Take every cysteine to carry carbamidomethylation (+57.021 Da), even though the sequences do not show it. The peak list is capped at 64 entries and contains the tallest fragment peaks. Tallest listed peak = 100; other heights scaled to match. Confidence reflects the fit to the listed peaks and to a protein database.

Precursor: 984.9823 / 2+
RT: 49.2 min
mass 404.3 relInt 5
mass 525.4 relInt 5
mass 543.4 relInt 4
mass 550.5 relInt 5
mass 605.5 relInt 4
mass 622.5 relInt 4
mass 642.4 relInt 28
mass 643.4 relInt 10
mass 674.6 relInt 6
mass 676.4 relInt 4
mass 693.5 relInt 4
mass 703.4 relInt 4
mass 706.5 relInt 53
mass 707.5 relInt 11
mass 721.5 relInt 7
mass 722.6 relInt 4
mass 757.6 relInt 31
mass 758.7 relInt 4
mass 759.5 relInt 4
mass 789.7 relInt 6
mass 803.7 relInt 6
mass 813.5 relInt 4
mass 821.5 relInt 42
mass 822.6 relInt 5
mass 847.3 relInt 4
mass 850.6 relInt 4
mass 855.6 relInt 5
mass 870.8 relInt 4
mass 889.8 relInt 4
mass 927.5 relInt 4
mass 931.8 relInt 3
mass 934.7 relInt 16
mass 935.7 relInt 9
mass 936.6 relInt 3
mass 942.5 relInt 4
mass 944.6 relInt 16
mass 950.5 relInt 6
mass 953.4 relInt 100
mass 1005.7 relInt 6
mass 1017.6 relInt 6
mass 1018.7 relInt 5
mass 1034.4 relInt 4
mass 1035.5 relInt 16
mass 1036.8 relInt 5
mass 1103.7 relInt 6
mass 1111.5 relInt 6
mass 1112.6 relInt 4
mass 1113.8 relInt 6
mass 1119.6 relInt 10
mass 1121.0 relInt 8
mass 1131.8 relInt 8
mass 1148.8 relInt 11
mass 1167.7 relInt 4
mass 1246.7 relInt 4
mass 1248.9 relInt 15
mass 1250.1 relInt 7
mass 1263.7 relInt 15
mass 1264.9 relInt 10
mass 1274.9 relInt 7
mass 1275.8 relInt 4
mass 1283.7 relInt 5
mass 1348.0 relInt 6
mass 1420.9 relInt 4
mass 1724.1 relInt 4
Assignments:
| m/z | ion |
|---|---|
| 550.5 | y4 |
| 706.5 | y6 |
| 821.5 | y7 |
| 934.7 | y8 |
| 1005.7 | y9 |
| 1119.6 | y10 |
| 1248.9 | y11 |
| 1348.0 | y12 |
| 674.6 | y12²⁺ |
| 789.7 | y14²⁺ |
| 622.5 | b5 |
| 721.5 | b6 |
| 850.6 | b7 |
| 1035.5 | b9 |
| 1148.8 | b10 |
| 1263.7 | b11 |
| 404.3 | y3-H2O |
| 703.4 | b6-H2O |
| 1017.6 | b9-H2O |
| 1246.7 | b11-NH3 |
| 693.5 | a6 |
| 707.5 | y6 iso1 |
| 722.6 | b6 iso1 |
| 935.7 | y8 iso1 |
| 1264.9 | b11 iso1 |
Likeliest peptide: YIDTEVENAIN(deam)GVKQM(ox)K
Confidence: 99%
Other candidates: none
Mods: deamidation on N11 and oxidation on M16
Monoisotopic mass: 1967.9510 Da
Intensity explained: 45%
Cleavages seen: 9 of 16
Neutral mass: 1967.950 Da
Stretches of unproven order: Y1-D3, T4-E5, G12-V13, K14-K17

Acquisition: Source species: Gallus gallus. Sample details: strain: Lohmann Tradition laying hens; material: egg vitelline membrane; time: 28 days storage; treatment: storage at 4 °C. The digest was prepared with trypsin. Measurements were performed with LTQ Orbitrap Velos as the instrument. The fragment scans are low resolution (about ±0.5 m/z).